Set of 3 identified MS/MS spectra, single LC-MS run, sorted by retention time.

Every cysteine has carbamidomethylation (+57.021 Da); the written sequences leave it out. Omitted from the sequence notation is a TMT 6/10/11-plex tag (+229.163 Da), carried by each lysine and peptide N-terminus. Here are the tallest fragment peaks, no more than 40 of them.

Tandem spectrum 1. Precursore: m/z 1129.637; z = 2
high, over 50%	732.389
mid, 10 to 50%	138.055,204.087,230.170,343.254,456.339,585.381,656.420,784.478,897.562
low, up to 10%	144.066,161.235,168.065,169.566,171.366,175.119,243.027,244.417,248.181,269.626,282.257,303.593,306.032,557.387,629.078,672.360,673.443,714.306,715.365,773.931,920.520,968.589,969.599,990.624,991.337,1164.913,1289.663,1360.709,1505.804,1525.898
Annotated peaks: 175.119 = y(1), 732.389 = y(6), 343.254 = b(1), 456.339 = b(2), 585.381 = b(3), 656.420 = b(4), 784.478 = b(5), 897.562 = b(6), 715.365 = y(6)-NH3, 557.387 = a(3), 230.170 = whole tag
Interpretation: LLEAQIATGGIIDPVHSHR picked at isotope +2 (confident, 99%)

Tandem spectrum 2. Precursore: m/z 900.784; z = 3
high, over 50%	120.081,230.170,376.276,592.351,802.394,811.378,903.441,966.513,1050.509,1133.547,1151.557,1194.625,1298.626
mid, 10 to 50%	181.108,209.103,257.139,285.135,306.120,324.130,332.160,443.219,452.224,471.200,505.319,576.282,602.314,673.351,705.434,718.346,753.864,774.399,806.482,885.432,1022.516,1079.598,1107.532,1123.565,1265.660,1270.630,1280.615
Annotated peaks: 376.276 = y(1), 505.319 = y(2), 592.351 = y(3), 705.434 = y(4), 806.482 = y(5), 966.513 = y(6), 1079.598 = y(7), 1194.625 = y(8), 1265.660 = y(9), 602.314 = b(3), 673.351 = b(4), 802.394 = b(5), 903.441 = b(6), 1050.509 = b(7), 1151.557 = b(8), 1298.626 = b(9), 718.346 = b(10)++, 753.864 = b(11)++, 811.378 = b(12)++, 885.432 = b(6)-H2O, 1133.547 = b(8)-H2O, 1280.615 = b(9)-H2O, 774.399 = a(5), 1022.516 = a(7), 1123.565 = a(8), 1270.630 = a(9), 181.108 = internal HA-CO, 209.103 = internal HA, 257.139 = internal FH-CO, 285.135 = internal FH, 324.130 = internal HAD, 471.200 = internal FHAD, 120.081 = immonium F, 230.170 = whole tag
Interpretation: E[Dehydrated]FNAETFTFHADICTLSEK (fairly confident, 85%)

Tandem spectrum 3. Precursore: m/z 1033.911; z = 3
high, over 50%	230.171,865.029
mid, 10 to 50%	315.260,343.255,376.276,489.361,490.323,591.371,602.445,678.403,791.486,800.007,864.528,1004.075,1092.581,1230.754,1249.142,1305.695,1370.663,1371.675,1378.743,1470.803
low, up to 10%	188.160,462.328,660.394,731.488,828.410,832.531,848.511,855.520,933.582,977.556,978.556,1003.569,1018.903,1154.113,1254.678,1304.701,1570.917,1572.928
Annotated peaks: 376.276 = y(1), 489.361 = y(2), 602.445 = y(3), 731.488 = y(4), 832.531 = y(5), 933.582 = y(6), 1230.754 = y(9), 800.007 = y(12)++, 864.528 = y(13)++, 1003.569 = y(15)++, 1154.113 = y(18)++, 1304.701 = y(21)++, 343.255 = b(1), 490.323 = b(2), 591.371 = b(3), 678.403 = b(4), 791.486 = b(5), 848.511 = b(6), 977.556 = b(7), 1092.581 = b(8), 1370.663 = b(10), 828.410 = b(12)++, 855.520 = y(13)-H2O++, 660.394 = b(4)-H2O, 315.260 = a(1), 462.328 = a(2), 230.171 = whole tag, 865.029 = y(13)++ isotope, 978.556 = b(7) isotope, 1004.075 = y(15)++ isotope, 1371.675 = b(10) isotope
Interpretation: IFTSIGEDYDERVLPSITTEILK picked at isotope +2 (confident, 99%)

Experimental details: In terms of species, the sample is from Homo sapiens. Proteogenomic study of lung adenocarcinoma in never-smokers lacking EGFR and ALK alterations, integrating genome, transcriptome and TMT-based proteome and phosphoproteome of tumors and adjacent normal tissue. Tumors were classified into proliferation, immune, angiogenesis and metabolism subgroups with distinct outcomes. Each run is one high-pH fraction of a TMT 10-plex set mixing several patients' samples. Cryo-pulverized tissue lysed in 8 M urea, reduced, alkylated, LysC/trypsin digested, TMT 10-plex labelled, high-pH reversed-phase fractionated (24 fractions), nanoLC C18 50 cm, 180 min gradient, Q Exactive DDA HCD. Digestion was done with trypsin. Which instrument and fragmentation? Q Exactive and HCD.